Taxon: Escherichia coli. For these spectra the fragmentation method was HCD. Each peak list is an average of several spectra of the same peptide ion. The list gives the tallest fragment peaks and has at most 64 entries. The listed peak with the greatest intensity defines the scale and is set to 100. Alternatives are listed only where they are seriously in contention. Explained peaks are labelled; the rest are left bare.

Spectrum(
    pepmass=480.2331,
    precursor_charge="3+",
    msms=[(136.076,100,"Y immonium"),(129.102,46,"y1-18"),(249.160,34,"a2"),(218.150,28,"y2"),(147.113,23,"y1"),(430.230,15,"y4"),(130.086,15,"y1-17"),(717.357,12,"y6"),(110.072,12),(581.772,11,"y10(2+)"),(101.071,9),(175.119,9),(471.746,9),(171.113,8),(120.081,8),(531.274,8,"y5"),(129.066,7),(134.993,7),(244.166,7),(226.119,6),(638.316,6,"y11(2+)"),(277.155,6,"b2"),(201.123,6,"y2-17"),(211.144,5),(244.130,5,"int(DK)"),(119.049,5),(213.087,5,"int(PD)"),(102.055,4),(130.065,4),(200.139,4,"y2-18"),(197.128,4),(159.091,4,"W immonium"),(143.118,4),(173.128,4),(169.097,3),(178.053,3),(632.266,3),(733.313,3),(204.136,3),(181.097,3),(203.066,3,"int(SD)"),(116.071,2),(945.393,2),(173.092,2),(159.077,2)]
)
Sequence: YLSDDKWTPDAK (confidence 0.99)
Modified residues: none; Molecular formula: C65H95N15O22